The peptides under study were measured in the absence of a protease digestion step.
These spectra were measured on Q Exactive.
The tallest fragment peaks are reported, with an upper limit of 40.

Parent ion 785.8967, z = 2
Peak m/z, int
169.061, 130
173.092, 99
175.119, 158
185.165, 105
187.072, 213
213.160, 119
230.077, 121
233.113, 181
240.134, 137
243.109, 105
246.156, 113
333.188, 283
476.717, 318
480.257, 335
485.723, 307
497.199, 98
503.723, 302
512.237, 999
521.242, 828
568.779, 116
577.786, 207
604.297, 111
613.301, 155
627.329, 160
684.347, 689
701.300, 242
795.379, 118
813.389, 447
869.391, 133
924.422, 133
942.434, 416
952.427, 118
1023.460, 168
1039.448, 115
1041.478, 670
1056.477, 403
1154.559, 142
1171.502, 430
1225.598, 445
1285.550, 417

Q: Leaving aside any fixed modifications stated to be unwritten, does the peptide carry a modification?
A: No modifications to list.

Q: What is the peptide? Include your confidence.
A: NQAYHSPATALAIVD
How sure: secure, 99%

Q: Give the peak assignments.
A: y2 (233.113); b2 (243.109); b6 (701.300); b8 (869.391); b9(2+) (485.723); b10 (1041.478); b10(2+) (521.242); b11 (1154.559); b11(2+) (577.786); b12 (1225.598); b12(2+) (613.301); b9-H2O (952.427); b9-H2O(2+) (476.717); b10-H2O (1023.460); b10-H2O(2+) (512.237); b11-H2O(2+) (568.779); b12-H2O(2+) (604.297); int AT (173.092); int IV-CO (185.165); int IV (213.160)

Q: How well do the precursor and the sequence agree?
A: The calculated m/z equals 785.8966; accordingly, the error equals +0.1 ppm.

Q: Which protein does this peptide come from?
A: Phospholipid-transporting ATPase ABCA3 (Abca3, Q8R420, Mus musculus), residues 1044 to 1058.